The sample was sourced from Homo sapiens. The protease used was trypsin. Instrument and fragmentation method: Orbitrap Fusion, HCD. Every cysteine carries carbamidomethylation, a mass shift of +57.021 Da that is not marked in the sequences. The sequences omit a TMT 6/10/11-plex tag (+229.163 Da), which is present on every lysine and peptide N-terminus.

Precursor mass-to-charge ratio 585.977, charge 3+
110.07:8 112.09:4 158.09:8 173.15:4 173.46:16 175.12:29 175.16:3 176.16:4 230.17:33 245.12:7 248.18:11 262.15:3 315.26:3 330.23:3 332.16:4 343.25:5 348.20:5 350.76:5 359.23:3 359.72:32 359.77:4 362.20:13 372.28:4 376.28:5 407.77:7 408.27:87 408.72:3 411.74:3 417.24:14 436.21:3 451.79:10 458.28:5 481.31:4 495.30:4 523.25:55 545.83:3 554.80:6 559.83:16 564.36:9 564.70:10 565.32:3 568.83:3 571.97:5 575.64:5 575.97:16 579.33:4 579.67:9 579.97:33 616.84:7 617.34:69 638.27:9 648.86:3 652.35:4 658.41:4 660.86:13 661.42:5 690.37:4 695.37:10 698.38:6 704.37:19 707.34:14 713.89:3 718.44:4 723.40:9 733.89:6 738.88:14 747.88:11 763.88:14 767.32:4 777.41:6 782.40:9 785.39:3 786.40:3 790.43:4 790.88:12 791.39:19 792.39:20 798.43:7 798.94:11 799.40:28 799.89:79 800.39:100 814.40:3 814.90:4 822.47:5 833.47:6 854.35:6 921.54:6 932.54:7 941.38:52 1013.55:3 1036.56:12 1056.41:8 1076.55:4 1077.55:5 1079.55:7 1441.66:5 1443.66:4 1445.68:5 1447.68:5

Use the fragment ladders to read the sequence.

The 3+ precursor ion, m/z 585.977, has neutral mass 1754.909 Da.

The y ions, taken from the C-terminus, build up from water plus a proton (19.018):
y1 175.12: +156.10 = R
y2 262.15: +87.03 = S
y4 436.21: +174.06 = tentatively S + S
y5 523.25: +87.04 = S
y6 638.27: +115.02 = D
y7 767.32: +129.05 = E
y8 854.35: +87.03 = S
y9 941.38: +87.03 = S
y10 1056.41: +115.03 = D
Delta mass, final y ion to intact peptide (MH+): 699.51 = a gap that may be K(+229.16) + L/I, after taking off the terminal +229.16 (this step gives no order)

That gives <gap 699.51>DSSEDS<gap 174.06>SR; these steps do not settle the rest.

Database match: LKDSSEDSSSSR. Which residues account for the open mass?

699.51 = (+229.16)-LK(+229.16) (calculated 699.505)
174.06 = SS (calculated 174.064)
Whole peptide: calculated 1754.905 Da, measured 1754.909.

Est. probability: 0.99
Assignments: R-NH3 immonium at 112.09; y1-NH3+ at 158.09; y1+ at 175.12; whole tag at 230.17; y2-NH3+ at 245.12; y2+ at 262.15; a1+ at 315.26; y3-NH3+ at 332.16; b1+ at 343.25; b2++ at 350.76; b3++ at 408.27; y4+ at 436.21; b4++ at 451.79; b5++ at 495.30; y5+ at 523.25; b6++ at 559.83; precursor-H2O+++ at 579.97; b7++ at 617.34; y6+ at 638.27; b8++ at 660.86; b9-H2O++ at 695.37; b9++ at 704.37; y11++ at 707.34; b10-H2O++ at 738.88; b10++ at 747.88; y7+ at 767.32; b11-H2O++ at 782.40; y8+ at 854.35; y9+ at 941.38; y10+ at 1056.41